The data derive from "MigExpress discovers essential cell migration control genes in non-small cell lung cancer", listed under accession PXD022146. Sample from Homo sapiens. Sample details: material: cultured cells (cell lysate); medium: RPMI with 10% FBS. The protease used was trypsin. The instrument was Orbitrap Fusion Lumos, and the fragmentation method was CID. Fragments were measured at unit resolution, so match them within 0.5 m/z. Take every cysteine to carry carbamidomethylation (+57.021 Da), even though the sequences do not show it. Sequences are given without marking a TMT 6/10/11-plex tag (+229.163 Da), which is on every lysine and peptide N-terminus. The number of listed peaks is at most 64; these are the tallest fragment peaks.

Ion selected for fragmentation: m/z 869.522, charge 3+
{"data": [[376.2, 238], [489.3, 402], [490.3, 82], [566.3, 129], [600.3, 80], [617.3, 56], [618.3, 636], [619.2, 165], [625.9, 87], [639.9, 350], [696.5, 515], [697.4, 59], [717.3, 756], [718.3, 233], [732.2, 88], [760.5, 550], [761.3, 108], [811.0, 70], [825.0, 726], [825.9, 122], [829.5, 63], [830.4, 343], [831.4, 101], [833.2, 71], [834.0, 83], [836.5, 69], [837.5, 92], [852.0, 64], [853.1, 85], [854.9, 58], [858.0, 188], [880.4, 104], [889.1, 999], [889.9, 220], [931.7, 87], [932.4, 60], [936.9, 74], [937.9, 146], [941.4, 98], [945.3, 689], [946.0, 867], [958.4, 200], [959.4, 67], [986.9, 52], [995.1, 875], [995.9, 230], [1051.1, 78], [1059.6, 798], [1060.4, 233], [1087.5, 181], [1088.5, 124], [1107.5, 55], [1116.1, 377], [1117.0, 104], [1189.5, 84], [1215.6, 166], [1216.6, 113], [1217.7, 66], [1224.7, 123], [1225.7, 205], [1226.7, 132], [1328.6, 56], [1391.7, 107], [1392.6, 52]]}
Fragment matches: 376.2: y1 | 489.3: y2 | 490.3: y2 M+1 | 566.3: b6²⁺ | 600.3: y3-H2O | 618.3: y3 | 619.2: y3 M+1 | 639.9: b7²⁺ | 696.5: b8²⁺ | 717.3: y4 | 718.3: y4 M+1 | 760.5: b9²⁺ | 825.0: b10²⁺ | 830.4: y5 | 831.4: y5 M+1 | 880.4: b11-NH3²⁺ or b11-H2O²⁺ | 889.1: b11²⁺ | 941.4: y6-NH3 | 946.0: b12²⁺ | 958.4: y6 | 959.4: y6 M+1 | 995.1: b13²⁺ | 1059.6: b14²⁺ | 1087.5: y7 | 1088.5: y7 M+1 | 1116.1: b15²⁺ | 1215.6: y8 | 1216.6: y8 M+1 | 1328.6: y9 | 1391.7: b8 | 1392.6: b8 M+1
Ranking:
- SLKENTFLQEQLVELK (99%)
Chemical formula: C110[13C]12H203N24[15N]3O34 | Organism: Homo sapiens | Neutral mass: 2605.544 Da | Order not shown by the fragments: S1-T6